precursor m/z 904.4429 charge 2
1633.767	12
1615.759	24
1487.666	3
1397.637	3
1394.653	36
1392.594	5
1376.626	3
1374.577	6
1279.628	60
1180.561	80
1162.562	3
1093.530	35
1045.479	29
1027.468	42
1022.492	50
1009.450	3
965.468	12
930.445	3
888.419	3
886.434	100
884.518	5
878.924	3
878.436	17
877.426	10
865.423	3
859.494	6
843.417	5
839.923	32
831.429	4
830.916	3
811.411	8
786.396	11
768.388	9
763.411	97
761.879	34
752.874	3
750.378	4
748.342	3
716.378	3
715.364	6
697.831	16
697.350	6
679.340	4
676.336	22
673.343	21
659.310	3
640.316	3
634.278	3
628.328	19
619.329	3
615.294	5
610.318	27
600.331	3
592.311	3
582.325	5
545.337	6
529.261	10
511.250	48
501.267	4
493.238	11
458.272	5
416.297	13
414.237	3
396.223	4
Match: EGVKN(+0.98)VSAGSN(+0.98)SMELKR
Chance of being right: 99%
Other contenders: none
PTMs: deamidation on N5 and deamidation on N11
Cleavages seen: 14 of 16
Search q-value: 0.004
Neutral mass: 1806.871 Da
Order not fixed by the main ion series: S12-M13, L15-K16
Fragment annotation:
* 396.223 = b4-H2O
* 414.237 = b4
* 416.297 = y3
* 501.267 = a5
* 511.250 = b5-H2O
* 529.261 = b5
* 545.337 = y4
* 600.331 = a6
* 610.318 = b6-H2O
* 628.328 = b6
* 640.316 = y12^2+
* 697.350 = b7-H2O
* 697.831 = y13^2+
* 715.364 = b7
* 752.874 = y14-H2O^2+
* 761.879 = y14^2+
* 763.411 = y6
* 768.388 = b8-H2O
* 786.396 = b8
* 811.411 = y15^2+
* 830.916 = y16-H2O^2+
* 839.923 = y16^2+
* 843.417 = b9
* 878.436 = y7
* 930.445 = b10
* 965.468 = y8
* 1022.492 = y9
* 1027.468 = b11-H2O
* 1045.479 = b11
* 1093.530 = y10
* 1180.561 = y11
* 1279.628 = y12
* 1374.577 = b14-H2O
* 1392.594 = b14
* 1394.653 = y13
* 1487.666 = b15-H2O
* 1615.759 = b16-H2O
* 1633.767 = b16

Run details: Enzyme: trypsin. How were the spectra acquired? On LTQ Orbitrap Velos, using CID.